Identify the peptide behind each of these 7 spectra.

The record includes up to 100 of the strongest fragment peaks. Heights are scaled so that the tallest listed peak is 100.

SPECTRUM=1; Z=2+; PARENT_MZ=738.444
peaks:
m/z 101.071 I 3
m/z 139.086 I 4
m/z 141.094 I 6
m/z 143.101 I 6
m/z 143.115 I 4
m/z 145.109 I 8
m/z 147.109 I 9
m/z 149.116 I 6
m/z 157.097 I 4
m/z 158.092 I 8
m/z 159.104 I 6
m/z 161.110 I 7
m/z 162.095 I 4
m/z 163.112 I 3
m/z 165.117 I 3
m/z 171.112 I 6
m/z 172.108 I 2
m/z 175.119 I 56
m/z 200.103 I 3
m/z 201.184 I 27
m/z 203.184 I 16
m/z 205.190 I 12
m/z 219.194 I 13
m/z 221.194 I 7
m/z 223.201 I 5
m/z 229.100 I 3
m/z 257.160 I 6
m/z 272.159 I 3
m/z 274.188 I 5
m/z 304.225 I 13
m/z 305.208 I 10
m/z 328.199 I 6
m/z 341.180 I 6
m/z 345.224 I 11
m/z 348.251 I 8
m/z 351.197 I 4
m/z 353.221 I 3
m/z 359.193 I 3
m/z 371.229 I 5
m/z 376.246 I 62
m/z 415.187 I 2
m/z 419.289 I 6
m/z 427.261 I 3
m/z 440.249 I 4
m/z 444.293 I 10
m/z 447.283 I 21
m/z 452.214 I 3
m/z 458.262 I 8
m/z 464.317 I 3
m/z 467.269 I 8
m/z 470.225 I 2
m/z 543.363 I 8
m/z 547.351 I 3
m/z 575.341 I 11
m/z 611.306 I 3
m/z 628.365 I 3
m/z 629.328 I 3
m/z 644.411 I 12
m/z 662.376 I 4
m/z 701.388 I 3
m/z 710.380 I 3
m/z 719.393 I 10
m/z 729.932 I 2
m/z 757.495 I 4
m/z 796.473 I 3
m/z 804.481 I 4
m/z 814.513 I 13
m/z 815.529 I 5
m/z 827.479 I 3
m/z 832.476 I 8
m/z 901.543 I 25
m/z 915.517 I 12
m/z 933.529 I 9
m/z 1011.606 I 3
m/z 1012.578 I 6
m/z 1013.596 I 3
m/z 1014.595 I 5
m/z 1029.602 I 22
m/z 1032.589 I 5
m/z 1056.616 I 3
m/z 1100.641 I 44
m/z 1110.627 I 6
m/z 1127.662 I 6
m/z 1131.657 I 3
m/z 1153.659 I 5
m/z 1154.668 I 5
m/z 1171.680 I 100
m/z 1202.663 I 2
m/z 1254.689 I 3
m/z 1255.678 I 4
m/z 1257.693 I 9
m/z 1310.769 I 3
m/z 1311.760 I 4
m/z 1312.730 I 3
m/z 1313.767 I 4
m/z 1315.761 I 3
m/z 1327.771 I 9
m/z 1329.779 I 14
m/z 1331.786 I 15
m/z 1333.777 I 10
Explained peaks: [(376.246, "b1"), (175.119, "y1"), (1100.641, "y11"), (901.543, "y9"), (1029.602, "y10"), (447.283, "b2"), (814.513, "y8"), (644.411, "y6"), (915.517, "b7-H2O"), (345.224, "y3"), (575.341, "b3"), (444.293, "y4"), (719.393, "b5"), (933.529, "b7"), (543.363, "y5"), (348.251, "a1"), (832.476, "b6"), (158.092, "y1-NH3"), (171.112, "GL internal"), (257.160, "y2-NH3"), (419.289, "a2"), (1012.578, "y10-NH3"), (328.199, "y3-NH3"), (1014.595, "b8-H2O"), (274.188, "y2"), (371.229, "GLTV internal"), (1032.589, "b8"), (804.481, "a6"), (662.376, "b4"), (757.495, "y7"), (427.261, "y4-NH3"), (101.071, "immonium Q"), (547.351, "a3"), (272.159, "GLT internal"), (359.193, "SGLT internal"), (701.388, "b5-H2O"), (200.103, "AQ internal"), (1131.657, "b9"), (1011.606, "y10-H2O"), (172.108, "AQ-CO internal"), (729.932, "parent-NH3^2")]
Candidate: [iTRAQ8plex]-AAQSGLTVVAVR - 99%
Chemical formula: C57[13C]7H114N19[15N]O19
Intensity explained: 49%
Protein's organism: Phaeodactylum tricornutum

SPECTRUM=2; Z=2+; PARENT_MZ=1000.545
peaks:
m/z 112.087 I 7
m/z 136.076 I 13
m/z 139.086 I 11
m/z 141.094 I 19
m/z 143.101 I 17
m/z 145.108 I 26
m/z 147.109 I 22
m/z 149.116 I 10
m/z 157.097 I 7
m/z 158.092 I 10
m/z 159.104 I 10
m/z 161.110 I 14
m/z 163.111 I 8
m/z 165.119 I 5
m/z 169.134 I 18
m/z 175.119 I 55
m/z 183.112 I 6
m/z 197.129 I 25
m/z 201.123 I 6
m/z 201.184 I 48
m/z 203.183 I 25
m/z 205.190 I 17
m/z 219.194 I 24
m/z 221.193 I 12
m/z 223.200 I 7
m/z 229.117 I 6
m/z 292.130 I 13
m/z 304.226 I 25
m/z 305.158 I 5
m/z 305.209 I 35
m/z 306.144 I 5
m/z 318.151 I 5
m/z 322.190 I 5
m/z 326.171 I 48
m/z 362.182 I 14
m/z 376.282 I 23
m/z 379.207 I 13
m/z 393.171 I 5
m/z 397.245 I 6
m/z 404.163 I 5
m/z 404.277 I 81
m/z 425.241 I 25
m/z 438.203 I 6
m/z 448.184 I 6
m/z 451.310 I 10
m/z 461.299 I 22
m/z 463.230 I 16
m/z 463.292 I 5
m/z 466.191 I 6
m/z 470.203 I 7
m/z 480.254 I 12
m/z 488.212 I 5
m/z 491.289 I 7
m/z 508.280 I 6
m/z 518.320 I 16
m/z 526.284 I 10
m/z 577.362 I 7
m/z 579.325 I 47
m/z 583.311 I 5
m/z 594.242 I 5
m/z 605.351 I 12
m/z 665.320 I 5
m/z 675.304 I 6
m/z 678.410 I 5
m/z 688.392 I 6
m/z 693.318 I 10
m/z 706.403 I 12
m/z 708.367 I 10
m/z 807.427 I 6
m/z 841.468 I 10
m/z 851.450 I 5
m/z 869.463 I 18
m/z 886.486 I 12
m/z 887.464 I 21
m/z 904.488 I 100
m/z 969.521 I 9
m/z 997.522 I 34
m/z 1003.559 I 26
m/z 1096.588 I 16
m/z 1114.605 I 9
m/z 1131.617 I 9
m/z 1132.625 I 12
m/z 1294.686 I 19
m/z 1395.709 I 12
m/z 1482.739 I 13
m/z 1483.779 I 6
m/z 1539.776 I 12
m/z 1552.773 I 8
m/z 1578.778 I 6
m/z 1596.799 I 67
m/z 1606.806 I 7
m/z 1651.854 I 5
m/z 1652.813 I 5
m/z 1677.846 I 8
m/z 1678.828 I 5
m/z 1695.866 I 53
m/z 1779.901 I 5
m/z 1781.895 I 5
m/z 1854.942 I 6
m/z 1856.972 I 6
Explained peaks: [(904.488, "y8"), (404.277, "b1"), (1596.799, "y15"), (175.119, "y1"), (326.171, "PVE internal"), (579.325, "y5"), (305.209, "whole tag"), (997.522, "b7"), (1003.559, "y9"), (425.241, "VPVE internal"), (197.129, "VP internal"), (376.282, "a1"), (461.299, "b2"), (887.464, "y8-NH3"), (1294.686, "y11"), (869.463, "b6"), (169.134, "VP-CO internal"), (463.230, "y4-NH3"), (518.320, "b3"), (1096.588, "b8"), (362.182, "y3-NH3"), (136.076, "immonium Y"), (292.130, "YQ internal"), (379.207, "y3"), (1482.739, "y13"), (886.486, "y8-H2O"), (480.254, "y4"), (706.403, "b5"), (1132.625, "y10 iso1"), (1539.776, "y14"), (1395.709, "y12"), (605.351, "b4"), (708.367, "y6"), (526.284, "PVEVT internal"), (841.468, "a6"), (158.092, "y1-NH3"), (1131.617, "y10"), (969.521, "a7"), (1114.605, "y10-NH3"), (577.362, "a4"), (112.087, "immonium R-NH3"), (229.117, "VE internal"), (201.123, "VT internal"), (688.392, "b5-H2O"), (1578.778, "y15-H2O"), (807.427, "y7"), (183.112, "VT-H2O internal"), (322.190, "y2"), (305.158, "y2-NH3"), (851.450, "b6-H2O"), (678.410, "a5"), (583.311, "PVEVTG internal"), (306.144, "TGF internal")]
Candidate: [iTRAQ8plex]-VGGSTYQVPVEVTGFR - 99%
Chemical formula: C83[13C]7H142N23[15N]O27
Intensity explained: 65%
Protein's organism: Phaeodactylum tricornutum

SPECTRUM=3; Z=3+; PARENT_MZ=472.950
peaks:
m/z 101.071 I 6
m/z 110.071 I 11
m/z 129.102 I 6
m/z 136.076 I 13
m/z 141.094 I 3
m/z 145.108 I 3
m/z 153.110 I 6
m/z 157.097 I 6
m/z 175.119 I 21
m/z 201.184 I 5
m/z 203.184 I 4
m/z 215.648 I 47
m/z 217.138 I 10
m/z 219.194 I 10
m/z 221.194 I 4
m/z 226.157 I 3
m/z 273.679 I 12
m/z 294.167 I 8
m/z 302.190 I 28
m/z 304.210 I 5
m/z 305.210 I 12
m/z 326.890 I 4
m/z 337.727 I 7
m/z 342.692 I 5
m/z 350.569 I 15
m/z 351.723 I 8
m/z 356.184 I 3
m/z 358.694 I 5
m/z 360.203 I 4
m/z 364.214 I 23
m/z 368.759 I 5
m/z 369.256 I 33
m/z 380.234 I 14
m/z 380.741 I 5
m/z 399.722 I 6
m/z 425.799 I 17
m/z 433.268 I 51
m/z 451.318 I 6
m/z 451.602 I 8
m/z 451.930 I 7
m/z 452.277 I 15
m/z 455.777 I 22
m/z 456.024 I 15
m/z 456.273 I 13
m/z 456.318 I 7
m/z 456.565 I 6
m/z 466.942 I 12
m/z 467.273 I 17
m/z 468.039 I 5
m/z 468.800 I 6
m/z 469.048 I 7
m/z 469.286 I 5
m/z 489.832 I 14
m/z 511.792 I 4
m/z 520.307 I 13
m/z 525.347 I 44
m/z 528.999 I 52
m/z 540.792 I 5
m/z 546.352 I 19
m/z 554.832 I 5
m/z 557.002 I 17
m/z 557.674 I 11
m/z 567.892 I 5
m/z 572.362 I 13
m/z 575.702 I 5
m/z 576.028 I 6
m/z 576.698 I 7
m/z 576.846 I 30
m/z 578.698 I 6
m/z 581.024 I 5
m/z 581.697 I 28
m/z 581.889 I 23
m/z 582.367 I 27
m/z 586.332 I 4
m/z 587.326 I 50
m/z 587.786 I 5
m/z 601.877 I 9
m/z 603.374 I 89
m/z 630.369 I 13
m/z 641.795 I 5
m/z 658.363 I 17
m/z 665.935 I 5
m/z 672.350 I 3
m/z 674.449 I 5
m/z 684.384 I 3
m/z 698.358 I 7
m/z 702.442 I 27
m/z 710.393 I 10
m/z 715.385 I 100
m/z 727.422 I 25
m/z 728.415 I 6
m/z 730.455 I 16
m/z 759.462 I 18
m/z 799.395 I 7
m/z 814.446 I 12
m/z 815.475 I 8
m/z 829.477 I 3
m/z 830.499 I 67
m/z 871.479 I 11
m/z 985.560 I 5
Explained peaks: [(715.385, "y7"), (603.374, "b3"), (830.499, "b6"), (433.268, "b1"), (587.326, "y5"), (702.442, "b4"), (175.119, "y1"), (546.352, "b2"), (759.462, "b5"), (467.273, "parent-NH3^3"), (658.363, "y6"), (814.446, "y8"), (305.210, "whole tag"), (466.942, "parent-H2O^3"), (871.479, "y9"), (294.167, "y5^2"), (698.358, "y7-NH3"), (101.071, "immonium Q"), (674.449, "a4"), (360.203, "y3")]
Candidate: [iTRAQ8plex]-QLGVGALNNAR - 90%
Chemical formula: C53[13C]7H105N20[15N]O18
Intensity explained: 38%
Protein's organism: Phaeodactylum tricornutum

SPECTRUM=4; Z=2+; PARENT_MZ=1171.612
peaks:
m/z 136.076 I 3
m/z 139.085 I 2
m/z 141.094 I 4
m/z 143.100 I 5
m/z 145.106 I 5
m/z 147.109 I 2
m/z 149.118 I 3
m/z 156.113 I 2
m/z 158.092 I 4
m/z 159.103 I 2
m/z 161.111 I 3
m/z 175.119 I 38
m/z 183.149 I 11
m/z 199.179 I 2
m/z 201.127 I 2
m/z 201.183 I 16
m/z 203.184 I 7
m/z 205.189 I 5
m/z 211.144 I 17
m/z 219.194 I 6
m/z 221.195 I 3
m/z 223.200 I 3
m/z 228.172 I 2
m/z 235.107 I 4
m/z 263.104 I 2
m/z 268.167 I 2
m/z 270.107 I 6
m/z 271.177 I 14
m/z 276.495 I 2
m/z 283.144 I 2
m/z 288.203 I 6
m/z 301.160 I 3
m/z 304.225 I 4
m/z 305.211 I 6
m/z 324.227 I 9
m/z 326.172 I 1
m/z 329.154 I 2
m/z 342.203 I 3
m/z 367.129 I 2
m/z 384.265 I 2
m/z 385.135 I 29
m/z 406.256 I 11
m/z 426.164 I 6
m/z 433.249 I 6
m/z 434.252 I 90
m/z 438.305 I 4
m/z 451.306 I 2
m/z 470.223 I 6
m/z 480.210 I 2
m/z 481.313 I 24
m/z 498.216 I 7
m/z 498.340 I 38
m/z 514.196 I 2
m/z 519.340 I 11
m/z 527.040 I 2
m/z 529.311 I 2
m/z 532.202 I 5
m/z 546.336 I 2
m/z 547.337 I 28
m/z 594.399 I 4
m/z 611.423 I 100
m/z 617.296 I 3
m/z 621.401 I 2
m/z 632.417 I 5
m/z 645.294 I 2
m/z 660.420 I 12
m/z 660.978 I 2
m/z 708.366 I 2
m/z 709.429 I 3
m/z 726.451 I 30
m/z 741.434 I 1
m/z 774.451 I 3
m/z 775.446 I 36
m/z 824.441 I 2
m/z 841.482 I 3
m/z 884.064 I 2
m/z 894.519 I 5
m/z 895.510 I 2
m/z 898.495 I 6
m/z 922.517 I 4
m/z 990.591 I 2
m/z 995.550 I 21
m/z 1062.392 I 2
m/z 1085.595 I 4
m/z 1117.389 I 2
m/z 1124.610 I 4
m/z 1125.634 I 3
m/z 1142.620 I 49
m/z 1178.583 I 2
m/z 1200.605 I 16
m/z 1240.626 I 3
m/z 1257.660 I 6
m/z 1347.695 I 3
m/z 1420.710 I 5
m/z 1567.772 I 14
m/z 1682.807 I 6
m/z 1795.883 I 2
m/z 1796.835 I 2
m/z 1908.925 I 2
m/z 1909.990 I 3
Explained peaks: [(611.423, "y5"), (434.252, "b1"), (1142.620, "y10"), (175.119, "y1"), (498.340, "y4"), (775.446, "b4"), (726.451, "y6"), (385.135, "PGDD internal"), (547.337, "b2"), (481.313, "y4-NH3"), (995.550, "y9"), (211.144, "IP internal"), (1200.605, "b7"), (271.177, "y2-NH3"), (1567.772, "y13"), (660.420, "b3"), (519.340, "a2"), (406.256, "a1"), (183.149, "IP-CO internal"), (324.227, "IPI internal"), (498.216, "PGDDI internal"), (1257.660, "y11"), (288.203, "y2"), (270.107, "PGD internal"), (426.164, "DFY internal"), (305.211, "whole tag"), (1682.807, "y14"), (898.495, "y8"), (1420.710, "y12"), (632.417, "a3"), (894.519, "a5"), (922.517, "b5"), (1124.610, "y10-H2O"), (594.399, "y5-NH3"), (158.092, "y1-NH3"), (235.107, "DF-CO internal"), (1085.595, "b6"), (1347.695, "b8"), (136.076, "immonium Y"), (342.203, "LLD internal"), (841.482, "y7"), (1240.626, "y11-NH3"), (709.429, "y6-NH3"), (1795.883, "y15"), (263.104, "DF internal"), (824.441, "y7-NH3"), (384.265, "y3-NH3"), (326.172, "DIP internal")]
Candidate: [iTRAQ8plex]-ELLDFYDFPGDDIPIIR - 99%
Chemical formula: C103[13C]7H164N23[15N]O32
Intensity explained: 82%
Protein's organism: Phaeodactylum tricornutum

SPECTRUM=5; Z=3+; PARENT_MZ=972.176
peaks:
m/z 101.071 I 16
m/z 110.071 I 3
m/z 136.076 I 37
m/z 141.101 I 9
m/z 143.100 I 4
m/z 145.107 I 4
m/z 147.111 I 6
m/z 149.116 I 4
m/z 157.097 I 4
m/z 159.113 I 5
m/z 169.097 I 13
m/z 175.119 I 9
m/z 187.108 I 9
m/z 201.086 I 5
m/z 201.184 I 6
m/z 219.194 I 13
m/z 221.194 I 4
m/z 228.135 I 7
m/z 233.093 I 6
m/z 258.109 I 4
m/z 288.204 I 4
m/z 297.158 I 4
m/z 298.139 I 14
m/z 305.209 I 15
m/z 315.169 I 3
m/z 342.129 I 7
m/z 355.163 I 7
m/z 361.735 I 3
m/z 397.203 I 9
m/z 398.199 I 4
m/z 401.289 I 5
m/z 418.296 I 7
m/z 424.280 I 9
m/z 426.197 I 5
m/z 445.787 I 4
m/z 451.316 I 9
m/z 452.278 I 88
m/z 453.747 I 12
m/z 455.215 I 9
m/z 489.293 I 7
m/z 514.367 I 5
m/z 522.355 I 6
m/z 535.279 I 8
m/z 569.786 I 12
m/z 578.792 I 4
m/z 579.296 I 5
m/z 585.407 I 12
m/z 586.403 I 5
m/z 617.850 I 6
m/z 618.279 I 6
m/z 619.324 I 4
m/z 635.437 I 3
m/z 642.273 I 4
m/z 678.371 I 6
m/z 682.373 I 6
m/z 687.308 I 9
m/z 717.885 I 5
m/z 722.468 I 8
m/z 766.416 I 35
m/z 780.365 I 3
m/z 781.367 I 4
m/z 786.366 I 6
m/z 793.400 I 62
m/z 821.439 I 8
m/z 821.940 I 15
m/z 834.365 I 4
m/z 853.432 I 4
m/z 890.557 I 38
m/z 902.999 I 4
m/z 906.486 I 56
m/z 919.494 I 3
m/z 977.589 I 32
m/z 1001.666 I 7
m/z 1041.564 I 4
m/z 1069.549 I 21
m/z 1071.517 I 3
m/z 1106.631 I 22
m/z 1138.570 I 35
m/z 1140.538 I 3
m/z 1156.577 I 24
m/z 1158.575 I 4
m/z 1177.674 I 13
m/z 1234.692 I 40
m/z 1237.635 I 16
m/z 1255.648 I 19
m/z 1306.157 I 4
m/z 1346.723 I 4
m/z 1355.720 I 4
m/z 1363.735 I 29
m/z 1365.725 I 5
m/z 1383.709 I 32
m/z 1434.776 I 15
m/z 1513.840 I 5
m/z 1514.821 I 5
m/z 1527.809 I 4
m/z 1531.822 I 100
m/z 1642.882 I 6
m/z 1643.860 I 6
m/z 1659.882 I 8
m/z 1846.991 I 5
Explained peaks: [(1531.822, "y15"), (452.278, "b1"), (793.400, "b4"), (906.486, "b5"), (1234.692, "y12"), (890.557, "y8"), (136.076, "immonium Y"), (766.416, "y15^2"), (1138.570, "b7-H2O"), (1383.709, "b9"), (977.589, "y9"), (1363.735, "y13"), (1156.577, "b7"), (1106.631, "y10"), (1069.549, "b6"), (1255.648, "b8"), (101.071, "immonium Q"), (1237.635, "b8-H2O"), (821.940, "y16-NH3^2"), (1434.776, "y14"), (298.139, "PAE internal"), (1177.674, "y11"), (169.097, "PA internal"), (585.407, "y5"), (175.119, "y1"), (141.101, "PA-CO internal"), (424.280, "a1"), (455.215, "PEDI internal"), (187.108, "SV internal"), (722.468, "y6"), (821.439, "y16-H2O^2"), (1659.882, "y16"), (342.129, "PED internal"), (228.135, "VQ internal"), (355.163, "PAEG internal"), (489.293, "y9^2"), (617.850, "y12^2"), (682.373, "y13^2"), (678.371, "b3"), (618.279, "PEDIY internal"), (426.197, "QPAE internal"), (514.367, "y4"), (159.113, "SV-CO internal"), (201.086, "AE internal"), (401.289, "y3"), (717.885, "y14^2"), (288.204, "y2"), (1346.723, "y13-NH3"), (445.787, "y8^2"), (297.158, "QPA internal"), (258.109, "AEG internal"), (1355.720, "a9"), (361.735, "y6^2"), (110.071, "immonium H"), (315.169, "SVQ internal")]
Candidate: [iTRAQ8plex]-FPEDIYSVQPAEGAESPAHALLLR - 99%
Chemical formula: C125[13C]7H204N33[15N]O40
Intensity explained: 79%
Protein's organism: Phaeodactylum tricornutum

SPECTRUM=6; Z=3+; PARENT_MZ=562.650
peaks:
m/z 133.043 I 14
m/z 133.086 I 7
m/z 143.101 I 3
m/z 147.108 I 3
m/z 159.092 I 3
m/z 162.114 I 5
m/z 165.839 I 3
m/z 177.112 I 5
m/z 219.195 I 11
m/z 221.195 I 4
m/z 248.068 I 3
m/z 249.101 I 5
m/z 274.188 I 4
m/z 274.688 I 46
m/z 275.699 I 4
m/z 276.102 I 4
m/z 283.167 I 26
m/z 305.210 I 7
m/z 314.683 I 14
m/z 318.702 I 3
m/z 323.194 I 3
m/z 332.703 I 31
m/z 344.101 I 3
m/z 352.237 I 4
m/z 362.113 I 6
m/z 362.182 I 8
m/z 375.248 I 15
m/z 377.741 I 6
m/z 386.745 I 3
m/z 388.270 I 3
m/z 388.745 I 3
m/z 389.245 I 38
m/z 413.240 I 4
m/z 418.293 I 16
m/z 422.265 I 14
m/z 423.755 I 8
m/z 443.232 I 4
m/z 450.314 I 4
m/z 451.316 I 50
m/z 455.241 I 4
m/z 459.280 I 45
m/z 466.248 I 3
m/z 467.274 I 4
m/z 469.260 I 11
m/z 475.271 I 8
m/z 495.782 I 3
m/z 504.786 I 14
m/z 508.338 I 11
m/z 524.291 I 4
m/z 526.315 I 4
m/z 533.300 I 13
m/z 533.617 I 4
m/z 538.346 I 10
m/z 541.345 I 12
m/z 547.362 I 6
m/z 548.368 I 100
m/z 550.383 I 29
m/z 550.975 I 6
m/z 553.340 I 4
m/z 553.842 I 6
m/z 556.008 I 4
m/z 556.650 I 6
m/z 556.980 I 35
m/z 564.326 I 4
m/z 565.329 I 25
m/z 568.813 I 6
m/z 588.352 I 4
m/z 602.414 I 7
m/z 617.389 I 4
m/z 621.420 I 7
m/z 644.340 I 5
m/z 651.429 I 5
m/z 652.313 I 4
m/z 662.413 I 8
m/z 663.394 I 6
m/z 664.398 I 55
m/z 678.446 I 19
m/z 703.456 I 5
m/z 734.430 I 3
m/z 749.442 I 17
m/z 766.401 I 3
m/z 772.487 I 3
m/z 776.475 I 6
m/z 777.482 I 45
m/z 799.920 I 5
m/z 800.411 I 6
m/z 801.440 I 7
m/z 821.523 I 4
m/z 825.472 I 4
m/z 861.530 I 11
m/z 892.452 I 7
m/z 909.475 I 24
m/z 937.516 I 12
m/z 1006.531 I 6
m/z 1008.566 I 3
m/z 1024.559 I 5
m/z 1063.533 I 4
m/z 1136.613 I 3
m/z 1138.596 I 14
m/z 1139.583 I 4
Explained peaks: [(548.368, "y2"), (664.398, "b3"), (451.316, "y1"), (274.688, "y2^2"), (777.482, "b4"), (556.980, "parent-NH3^3"), (565.329, "b2"), (909.475, "y5"), (749.442, "y4"), (418.293, "b1"), (1138.596, "b7"), (133.043, "immonium C(cam)"), (937.516, "b5"), (662.413, "y3"), (305.210, "whole tag"), (892.452, "y5-NH3"), (556.650, "parent-H2O^3"), (362.113, "C[Carbamidomethyl]SN internal"), (1006.531, "b6-H2O"), (455.241, "y5^2"), (248.068, "C[Carbamidomethyl]S internal"), (344.101, "C[Carbamidomethyl]SN-H2O internal"), (323.194, "y3-NH3^2")]
Candidate: [iTRAQ8plex]-IM[Oxidation]VIC[Carbamidomethyl]SNPK[iTRAQ8plex] - 90%
Chemical formula: C59[13C]14H128N18[15N]2O20S2
Intensity explained: 46%
Protein's organism: Phaeodactylum tricornutum

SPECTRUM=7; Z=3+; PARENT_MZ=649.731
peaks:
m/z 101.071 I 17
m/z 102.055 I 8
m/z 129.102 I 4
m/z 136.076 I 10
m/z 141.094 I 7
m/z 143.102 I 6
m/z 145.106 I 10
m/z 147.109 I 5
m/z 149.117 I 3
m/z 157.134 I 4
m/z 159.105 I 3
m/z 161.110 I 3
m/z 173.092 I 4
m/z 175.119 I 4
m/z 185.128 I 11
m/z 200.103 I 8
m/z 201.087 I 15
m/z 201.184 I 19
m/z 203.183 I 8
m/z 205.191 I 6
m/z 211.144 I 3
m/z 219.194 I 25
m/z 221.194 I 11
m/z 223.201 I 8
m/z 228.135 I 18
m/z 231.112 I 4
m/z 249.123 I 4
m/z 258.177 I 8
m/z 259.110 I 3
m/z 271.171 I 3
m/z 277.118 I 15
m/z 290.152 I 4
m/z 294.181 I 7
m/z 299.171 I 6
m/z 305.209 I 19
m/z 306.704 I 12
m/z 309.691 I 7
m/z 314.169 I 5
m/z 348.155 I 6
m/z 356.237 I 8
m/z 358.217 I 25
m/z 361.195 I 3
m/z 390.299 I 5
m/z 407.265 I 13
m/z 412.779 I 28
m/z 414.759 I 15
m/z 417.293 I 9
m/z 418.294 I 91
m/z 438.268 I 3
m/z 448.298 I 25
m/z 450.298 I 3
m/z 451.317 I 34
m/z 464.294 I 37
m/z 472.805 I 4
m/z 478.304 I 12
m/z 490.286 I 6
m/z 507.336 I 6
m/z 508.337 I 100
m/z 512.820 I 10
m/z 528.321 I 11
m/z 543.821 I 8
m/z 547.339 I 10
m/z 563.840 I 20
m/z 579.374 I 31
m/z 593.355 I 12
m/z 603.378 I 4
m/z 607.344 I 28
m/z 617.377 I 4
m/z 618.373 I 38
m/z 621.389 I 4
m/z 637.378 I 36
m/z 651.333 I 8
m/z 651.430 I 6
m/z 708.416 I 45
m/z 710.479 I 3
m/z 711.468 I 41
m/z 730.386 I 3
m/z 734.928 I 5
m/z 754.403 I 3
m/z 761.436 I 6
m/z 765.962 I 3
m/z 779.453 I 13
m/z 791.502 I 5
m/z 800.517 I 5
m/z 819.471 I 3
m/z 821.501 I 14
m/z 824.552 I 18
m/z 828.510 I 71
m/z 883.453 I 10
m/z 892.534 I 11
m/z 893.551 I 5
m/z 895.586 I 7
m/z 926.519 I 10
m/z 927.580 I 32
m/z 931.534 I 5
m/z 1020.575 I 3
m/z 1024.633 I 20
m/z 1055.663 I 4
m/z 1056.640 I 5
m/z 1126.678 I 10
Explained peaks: [(508.337, "y2"), (418.294, "b1"), (828.510, "b5"), (708.416, "y4"), (618.373, "b3"), (637.378, "y3"), (451.317, "y1"), (927.580, "b6"), (305.209, "whole tag"), (101.071, "immonium Q"), (821.501, "y5"), (892.534, "y6"), (1126.678, "b8"), (547.339, "b2"), (102.055, "immonium E"), (299.171, "VQA internal"), (314.169, "LAE internal"), (800.517, "a5"), (390.299, "a1"), (438.268, "PIVQ internal")]
Candidate: [iTRAQ8plex]-LEAPIVQALAEGK[iTRAQ8plex] - 99%
Chemical formula: C74[13C]14H151N21[15N]2O25
Intensity explained: 42%
Protein's organism: Phaeodactylum tricornutum

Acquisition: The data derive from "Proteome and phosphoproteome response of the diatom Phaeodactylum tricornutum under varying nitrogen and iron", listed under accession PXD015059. Biological source: Phaeodactylum tricornutum. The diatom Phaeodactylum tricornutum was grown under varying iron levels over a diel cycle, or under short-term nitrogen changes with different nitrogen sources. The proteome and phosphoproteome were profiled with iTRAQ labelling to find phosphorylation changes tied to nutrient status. Peptides were generated by digestion with trypsin. Measured on LTQ Orbitrap Velos.